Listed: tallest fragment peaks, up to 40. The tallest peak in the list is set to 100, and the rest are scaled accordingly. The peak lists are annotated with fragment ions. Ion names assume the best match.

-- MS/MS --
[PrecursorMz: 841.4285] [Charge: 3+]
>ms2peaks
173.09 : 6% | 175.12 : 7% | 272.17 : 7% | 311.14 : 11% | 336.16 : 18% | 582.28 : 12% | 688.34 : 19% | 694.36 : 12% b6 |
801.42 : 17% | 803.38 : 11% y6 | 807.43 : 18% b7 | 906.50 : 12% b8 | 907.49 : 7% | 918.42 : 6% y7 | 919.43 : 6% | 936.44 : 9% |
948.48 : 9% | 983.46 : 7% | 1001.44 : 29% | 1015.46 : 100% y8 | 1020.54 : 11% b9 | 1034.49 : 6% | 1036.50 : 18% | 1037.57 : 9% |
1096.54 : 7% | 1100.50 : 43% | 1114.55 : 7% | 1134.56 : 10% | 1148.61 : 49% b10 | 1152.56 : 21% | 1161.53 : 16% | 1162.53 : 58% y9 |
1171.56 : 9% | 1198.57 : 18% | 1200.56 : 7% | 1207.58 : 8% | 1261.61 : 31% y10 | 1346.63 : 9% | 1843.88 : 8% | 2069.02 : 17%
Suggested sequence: IDTHNIIVNQLVFPDNERPC[Carbamidomethyl]K
Posterior probability: 99%
Other candidates: nothing close
Mods: carbamidomethylation on C20; Formula: C110H176N32O34S; Intensity explained: 45%; Bonds covered: 10 of 20; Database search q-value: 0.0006; Protein match: ATPase GET3 (get3, Q6IQE5); Measured neutral mass: 2521.264 Da

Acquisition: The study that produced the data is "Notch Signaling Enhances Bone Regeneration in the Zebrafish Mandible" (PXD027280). Sample organism: Danio rerio. Digest: trypsin. Instrument = Q Exactive HF. The software merged each recognised isotope cluster into one peak at charge 1.